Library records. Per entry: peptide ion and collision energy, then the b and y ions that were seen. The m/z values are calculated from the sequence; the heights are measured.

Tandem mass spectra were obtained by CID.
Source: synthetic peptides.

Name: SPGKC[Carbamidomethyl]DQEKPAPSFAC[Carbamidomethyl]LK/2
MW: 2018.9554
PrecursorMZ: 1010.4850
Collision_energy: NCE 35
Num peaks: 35
370.208 2 b4
420.228 3 y3
491.265 3 y4
495.758 1 y9++
530.239 3 b5
599.780 1 b11++
638.333 3 y5
645.266 14 b6
648.306 1 b12++
725.365 4 y6
745.869 2 y13++
765.356 3 b14++
773.325 5 b7
800.875 3 b15++
822.418 27 y7
825.884 10 y14++
880.890 8 b16++
889.932 16 y15++
893.455 4 y8
902.367 16 b8
918.443 100 y16++
937.432 26 b17++
966.969 30 y17++
990.508 54 y9
1030.462 15 b9
1118.603 19 y10
1127.515 2 b10
1198.552 12 b11
1247.645 7 y11
1295.605 2 b12
1375.704 9 y12
1490.731 8 y13
1529.705 1 b14
1600.742 2 b15
1650.761 4 y14

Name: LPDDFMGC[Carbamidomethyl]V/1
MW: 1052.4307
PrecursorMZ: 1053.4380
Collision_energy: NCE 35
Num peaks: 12
326.171 5 b3
335.138 4 y3
441.198 27 b4
466.179 7 y4
588.266 54 b5
613.247 19 y5
719.307 76 b6
728.274 8 y6
776.328 34 b7
843.301 6 y7
936.359 100 b8
940.354 69 y8

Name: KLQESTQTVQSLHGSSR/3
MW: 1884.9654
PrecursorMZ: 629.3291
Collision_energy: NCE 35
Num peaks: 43
242.186 7 b2
262.151 3 y2
272.135 16 y5++
328.677 4 y6++
349.183 6 y3
370.245 5 b3
372.193 9 y7++
406.204 64 y4
408.217 3 b7++
436.223 10 y8++
458.740 12 b8++
485.757 16 y9++
499.287 27 b4
508.275 4 b9++
536.281 11 y10++
543.263 100 y5
572.304 4 b10++
586.320 10 b5
600.310 7 y11++
615.820 12 b11++
650.834 10 y12++
656.347 22 y6
672.362 2 b12++
687.367 6 b6
694.350 31 y13++
740.891 35 b13++
743.379 52 y7
758.871 39 y14++
769.402 4 b14++
812.918 4 b15++
815.426 45 b7
822.900 56 y15++
856.434 5 b16++
871.438 81 y8
879.442 100 y16++
916.473 22 b8
970.506 7 y9
1015.542 20 b9
1071.554 6 y10
1143.600 4 b10
1199.613 1 y11
1230.632 4 b11
1343.717 7 b12

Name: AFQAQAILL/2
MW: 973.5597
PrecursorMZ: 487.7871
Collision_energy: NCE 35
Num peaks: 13
219.113 4 b2
245.186 78 y2
347.171 7 b3
358.270 19 y3
418.208 12 b4
429.307 69 y4
546.267 81 b5
557.366 10 y5
617.304 21 b6
628.403 8 y6
730.388 100 b7
756.461 2 y7
843.472 65 b8

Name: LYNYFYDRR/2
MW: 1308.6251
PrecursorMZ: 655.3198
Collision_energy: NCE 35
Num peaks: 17
277.155 10 b2
331.220 100 y2
378.693 2 y5++
391.198 21 b3
446.247 1 y3
460.225 9 y6++
517.246 18 y7++
554.261 13 b4
598.778 17 y8++
609.310 4 y4
701.329 15 b5
756.379 5 y5
864.393 4 b6
919.442 3 y6
979.420 44 b7
1033.485 2 y7
1135.521 17 b8

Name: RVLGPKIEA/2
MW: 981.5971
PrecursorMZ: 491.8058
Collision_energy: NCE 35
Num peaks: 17
213.645 1 b4++
219.098 5 y2
256.177 7 b2
326.219 11 b6++
332.182 9 y3
369.261 51 b3
382.761 81 b7++
426.282 30 b4
447.282 100 b8++
460.277 5 y4
523.335 8 b5
557.329 3 y5
614.351 5 y6
651.430 80 b6
727.435 2 y7
764.514 41 b7
826.503 2 y8